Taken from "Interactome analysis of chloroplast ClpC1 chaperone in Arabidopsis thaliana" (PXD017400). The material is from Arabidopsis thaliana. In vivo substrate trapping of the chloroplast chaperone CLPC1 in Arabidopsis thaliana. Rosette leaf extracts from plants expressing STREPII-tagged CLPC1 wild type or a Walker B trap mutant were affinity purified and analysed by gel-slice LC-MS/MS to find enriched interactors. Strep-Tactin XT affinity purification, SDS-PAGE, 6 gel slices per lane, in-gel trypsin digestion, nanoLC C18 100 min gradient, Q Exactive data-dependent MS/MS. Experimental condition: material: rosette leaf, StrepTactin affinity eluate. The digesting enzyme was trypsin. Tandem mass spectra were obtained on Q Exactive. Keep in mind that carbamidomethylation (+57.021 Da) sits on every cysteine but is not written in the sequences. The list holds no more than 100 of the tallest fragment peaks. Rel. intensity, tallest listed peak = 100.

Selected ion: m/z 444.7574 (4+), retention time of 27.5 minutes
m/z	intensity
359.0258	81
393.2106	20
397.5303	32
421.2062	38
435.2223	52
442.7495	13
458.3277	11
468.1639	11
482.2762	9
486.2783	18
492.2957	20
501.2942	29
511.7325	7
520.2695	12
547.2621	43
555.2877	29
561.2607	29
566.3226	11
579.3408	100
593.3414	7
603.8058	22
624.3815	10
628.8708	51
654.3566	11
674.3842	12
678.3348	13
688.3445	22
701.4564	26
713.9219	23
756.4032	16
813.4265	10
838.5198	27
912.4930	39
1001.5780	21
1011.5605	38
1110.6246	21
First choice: VSYAVVGVYHKDLVVK
Confidence: 99%
Runners-up: none in contention
Modifications: none | Formula: C84H134N20O22 | Explained intensity: 40% | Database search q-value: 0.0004 | Precursor neutral mass: 1775.000 Da
Peak assignments: 393.2106 is a4; 421.2062 is b4; 458.3277 is y4; 492.2957 is y8-H2O(2+); 501.2942 is y8(2+); 520.2695 is b5; 579.3408 is y10(2+); 628.8708 is y11(2+); 701.4564 is y6; 713.9219 is y13(2+); 838.5198 is y7; 1001.5780 is y8